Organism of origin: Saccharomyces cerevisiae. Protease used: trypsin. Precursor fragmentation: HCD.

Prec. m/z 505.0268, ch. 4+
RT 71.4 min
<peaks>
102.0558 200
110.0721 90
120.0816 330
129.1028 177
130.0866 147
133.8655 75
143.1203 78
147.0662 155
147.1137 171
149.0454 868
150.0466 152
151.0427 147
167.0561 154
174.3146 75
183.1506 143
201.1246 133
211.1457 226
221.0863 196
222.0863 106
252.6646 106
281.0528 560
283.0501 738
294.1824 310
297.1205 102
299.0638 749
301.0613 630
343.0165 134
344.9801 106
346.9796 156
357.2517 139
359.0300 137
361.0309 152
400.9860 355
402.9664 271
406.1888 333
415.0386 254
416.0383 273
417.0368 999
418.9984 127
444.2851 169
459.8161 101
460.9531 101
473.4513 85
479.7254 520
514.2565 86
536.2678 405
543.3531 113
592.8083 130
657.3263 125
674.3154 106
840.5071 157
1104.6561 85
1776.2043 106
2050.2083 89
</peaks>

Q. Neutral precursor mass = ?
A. Multiplying (m/z − 1.00728) by 4 gives a neutral mass of 2016.078 Da.

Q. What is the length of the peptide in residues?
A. 17 residues.

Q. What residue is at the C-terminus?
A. Lysine, written K.

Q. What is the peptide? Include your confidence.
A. RDIDSSHFLLEVTPLFK 99%

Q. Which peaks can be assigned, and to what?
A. 479.7254: b(8)++ | 536.2678: b(9)++ | 406.1888: b(7)++ | 120.0816: Imm-F | 294.1824: y(2)+ | 102.0558: Imm-E | 129.1028: y(1)-H2O+ | 147.1137: y(1)+ | 130.0866: y(1)-NH3+ | 592.8083: b(10)++ | 657.3263: b(11)++ | 674.3154: b(6)+ | 252.6646: y(4)++ | 110.0721: Imm-H